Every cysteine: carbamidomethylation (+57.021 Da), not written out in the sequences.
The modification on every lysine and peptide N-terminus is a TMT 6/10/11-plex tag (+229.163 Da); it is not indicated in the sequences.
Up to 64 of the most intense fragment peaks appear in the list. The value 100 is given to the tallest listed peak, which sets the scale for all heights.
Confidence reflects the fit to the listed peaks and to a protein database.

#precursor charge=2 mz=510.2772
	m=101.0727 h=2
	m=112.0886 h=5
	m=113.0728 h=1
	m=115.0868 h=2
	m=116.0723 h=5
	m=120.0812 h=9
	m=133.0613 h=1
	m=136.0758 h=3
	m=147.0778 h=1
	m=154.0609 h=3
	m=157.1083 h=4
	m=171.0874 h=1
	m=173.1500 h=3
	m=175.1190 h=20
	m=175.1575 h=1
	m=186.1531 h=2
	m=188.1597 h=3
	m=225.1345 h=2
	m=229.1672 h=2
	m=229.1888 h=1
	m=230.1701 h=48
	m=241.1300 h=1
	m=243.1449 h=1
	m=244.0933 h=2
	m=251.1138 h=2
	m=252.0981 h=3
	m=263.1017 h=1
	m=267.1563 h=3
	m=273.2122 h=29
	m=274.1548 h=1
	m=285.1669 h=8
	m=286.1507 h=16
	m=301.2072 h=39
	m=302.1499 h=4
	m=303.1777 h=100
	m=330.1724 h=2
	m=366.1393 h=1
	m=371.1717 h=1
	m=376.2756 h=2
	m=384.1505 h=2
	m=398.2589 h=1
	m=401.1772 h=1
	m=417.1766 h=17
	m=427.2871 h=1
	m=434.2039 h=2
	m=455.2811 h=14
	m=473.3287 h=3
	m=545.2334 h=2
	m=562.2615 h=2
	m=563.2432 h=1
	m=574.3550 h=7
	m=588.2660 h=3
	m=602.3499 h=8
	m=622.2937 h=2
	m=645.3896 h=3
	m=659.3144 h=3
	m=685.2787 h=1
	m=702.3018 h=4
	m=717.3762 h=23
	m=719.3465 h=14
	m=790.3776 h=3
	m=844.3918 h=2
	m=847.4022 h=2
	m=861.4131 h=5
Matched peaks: 175.1190 (y1); 303.1777 (y2); 622.2937 (y5); 719.3465 (y6); 301.2072 (b1); 398.2589 (b2); 455.2811 (b3); 602.3499 (b4); 717.3762 (b5); 157.1083 (y1-H2O); 285.1669 (y2-H2O); 286.1507 (y2-NH3); 401.1772 (y3-NH3); 273.2122 (a1); 427.2871 (a3); 574.3550 (a4); 244.0933 (internal-DQ); 263.1017 (internal-FD); 302.1499 (internal-PGF); 417.1766 (internal-PGFD); 545.2334 (internal-PGFDQ); 120.0812 (Imm-F); 230.1701 (intact tag)
Matches: {"APGFDQR": 0.98}
Calculated monoisotopic mass: 1018.5399 Da | Intensity explained: 80% | Bond coverage: 6 of 6 | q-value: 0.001 | From protein: Fructosamine-3-kinase (FN3K, Q9H479) | Residues whose order the peaks leave open: none

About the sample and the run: Species sampled: Homo sapiens. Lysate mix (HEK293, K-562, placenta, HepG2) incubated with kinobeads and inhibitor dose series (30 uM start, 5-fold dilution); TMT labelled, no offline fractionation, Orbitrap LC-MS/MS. Recorded for this sample: material: lysate mix of HEK293, K-562, HepG2 cells and placenta; method: kinobeads pull-down, TMT labelled. Protease: trypsin.